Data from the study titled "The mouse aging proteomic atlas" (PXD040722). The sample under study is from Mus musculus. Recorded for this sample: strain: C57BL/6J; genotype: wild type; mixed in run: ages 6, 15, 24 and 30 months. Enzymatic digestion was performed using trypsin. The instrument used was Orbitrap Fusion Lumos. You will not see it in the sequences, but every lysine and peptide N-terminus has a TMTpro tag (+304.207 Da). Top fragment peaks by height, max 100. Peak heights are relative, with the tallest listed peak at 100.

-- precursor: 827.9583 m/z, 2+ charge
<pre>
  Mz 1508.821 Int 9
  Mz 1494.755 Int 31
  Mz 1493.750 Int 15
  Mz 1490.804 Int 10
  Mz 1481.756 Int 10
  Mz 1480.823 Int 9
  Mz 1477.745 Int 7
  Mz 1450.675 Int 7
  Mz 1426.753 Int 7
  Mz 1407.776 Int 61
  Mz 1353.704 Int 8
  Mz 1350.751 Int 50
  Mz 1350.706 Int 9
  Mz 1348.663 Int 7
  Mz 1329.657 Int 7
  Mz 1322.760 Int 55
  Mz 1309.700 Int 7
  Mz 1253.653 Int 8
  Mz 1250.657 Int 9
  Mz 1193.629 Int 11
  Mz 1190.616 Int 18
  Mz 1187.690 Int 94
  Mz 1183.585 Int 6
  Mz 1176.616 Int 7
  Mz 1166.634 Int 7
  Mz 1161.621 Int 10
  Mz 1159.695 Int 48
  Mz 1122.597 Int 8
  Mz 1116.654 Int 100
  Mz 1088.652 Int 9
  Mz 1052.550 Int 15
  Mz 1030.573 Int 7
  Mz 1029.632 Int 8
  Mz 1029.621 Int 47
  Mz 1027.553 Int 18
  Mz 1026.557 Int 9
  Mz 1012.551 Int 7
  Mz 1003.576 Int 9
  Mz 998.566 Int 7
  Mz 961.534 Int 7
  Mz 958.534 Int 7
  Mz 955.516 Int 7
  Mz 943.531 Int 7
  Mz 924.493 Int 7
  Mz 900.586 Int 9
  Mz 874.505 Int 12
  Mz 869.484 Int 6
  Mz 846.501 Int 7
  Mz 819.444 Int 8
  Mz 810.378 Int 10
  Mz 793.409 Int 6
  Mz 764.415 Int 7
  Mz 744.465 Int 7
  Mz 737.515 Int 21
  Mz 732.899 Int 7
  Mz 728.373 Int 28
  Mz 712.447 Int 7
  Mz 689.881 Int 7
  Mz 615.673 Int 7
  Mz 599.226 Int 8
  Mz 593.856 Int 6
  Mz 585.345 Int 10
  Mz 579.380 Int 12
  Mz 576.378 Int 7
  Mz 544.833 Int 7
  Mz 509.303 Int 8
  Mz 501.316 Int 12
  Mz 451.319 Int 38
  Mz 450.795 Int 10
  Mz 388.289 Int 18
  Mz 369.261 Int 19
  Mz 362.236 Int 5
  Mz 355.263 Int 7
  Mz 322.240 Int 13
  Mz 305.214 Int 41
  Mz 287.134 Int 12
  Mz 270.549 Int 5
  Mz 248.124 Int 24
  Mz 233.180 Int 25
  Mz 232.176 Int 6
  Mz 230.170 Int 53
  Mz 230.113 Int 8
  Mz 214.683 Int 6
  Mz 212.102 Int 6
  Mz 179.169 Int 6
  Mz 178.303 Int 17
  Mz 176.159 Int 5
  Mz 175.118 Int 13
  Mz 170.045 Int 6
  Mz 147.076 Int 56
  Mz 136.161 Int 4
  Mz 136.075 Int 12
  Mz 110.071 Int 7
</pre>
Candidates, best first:
1. KYESAYGTQ [0.90]
Precursor mass error: +9.7 ppm
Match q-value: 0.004
Source protein: Trifunctional enzyme subunit alpha, mitochondrial (Hadha, Q8BMS1)
Residues: 735-743
Protein's organism: Mus musculus
Precursor neutral mass: 1653.902 Da
Specificity: one end was not made by the enzyme
Stretches of unproven order: none
Peak annotations:
147.076  y1+
248.124  y2+
737.515  b1+
900.586  b2+
1029.621  b3+
1116.654  b4+
1187.690  b5+
1350.751  b6+
1407.776  b7+
1508.821  b8+
230.113  y2-H2O+
287.134  y3-H2O+
585.345  b5-H2O++
1490.804  b8-H2O+
1088.652  a4+
1159.695  a5+
1322.760  a6+
1480.823  a8+
819.444  parent-NH3++
136.075  imm(Y)
305.214  whole tag